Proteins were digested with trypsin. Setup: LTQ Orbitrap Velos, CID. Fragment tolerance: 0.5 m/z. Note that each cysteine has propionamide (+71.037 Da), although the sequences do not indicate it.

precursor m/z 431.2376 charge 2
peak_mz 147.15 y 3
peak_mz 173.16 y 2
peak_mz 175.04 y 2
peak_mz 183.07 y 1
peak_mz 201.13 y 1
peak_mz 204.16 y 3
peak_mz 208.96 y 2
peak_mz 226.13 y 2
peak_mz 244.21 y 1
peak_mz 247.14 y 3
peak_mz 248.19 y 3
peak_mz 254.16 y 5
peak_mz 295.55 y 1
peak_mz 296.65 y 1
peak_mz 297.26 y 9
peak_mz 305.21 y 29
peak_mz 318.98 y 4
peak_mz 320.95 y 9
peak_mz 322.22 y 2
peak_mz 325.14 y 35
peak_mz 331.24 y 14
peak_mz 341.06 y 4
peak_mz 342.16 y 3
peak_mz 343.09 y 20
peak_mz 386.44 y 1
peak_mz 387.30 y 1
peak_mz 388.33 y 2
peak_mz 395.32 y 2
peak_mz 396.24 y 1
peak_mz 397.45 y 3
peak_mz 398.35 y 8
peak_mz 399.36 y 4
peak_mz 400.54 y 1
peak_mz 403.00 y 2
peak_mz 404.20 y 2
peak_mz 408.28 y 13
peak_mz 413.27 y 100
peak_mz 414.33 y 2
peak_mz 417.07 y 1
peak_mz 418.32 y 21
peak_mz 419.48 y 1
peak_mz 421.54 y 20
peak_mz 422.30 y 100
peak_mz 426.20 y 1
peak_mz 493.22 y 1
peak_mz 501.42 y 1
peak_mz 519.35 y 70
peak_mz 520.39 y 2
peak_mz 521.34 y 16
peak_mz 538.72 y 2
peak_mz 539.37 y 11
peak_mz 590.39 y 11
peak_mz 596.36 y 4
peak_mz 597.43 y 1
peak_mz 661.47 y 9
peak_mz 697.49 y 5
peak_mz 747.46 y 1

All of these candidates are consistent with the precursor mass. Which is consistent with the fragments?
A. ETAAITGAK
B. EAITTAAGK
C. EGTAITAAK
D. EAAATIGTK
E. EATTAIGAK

EAAATIGTK, choice D. Matched fragment ions of the b and y series: 1 for A, 6 for B, 1 for C, 11 for D and 6 for E.

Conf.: secure, 99%
Annotated peaks: 147.15 -> y1 | 248.19 -> y2 | 305.21 -> y3 | 418.32 -> y4 | 519.35 -> y5 | 590.39 -> y6 | 661.47 -> y7 | 331.24 -> y7^2 | 343.09 -> b4 | 254.16 -> b3-H2O | 325.14 -> b4-H2O | 539.37 -> b6-H2O | 596.36 -> b7-H2O | 697.49 -> b8-H2O | 422.30 -> precursor-H2O^2 | 419.48 -> y4 isotope | 520.39 -> y5 isotope | 597.43 -> b7-H2O isotope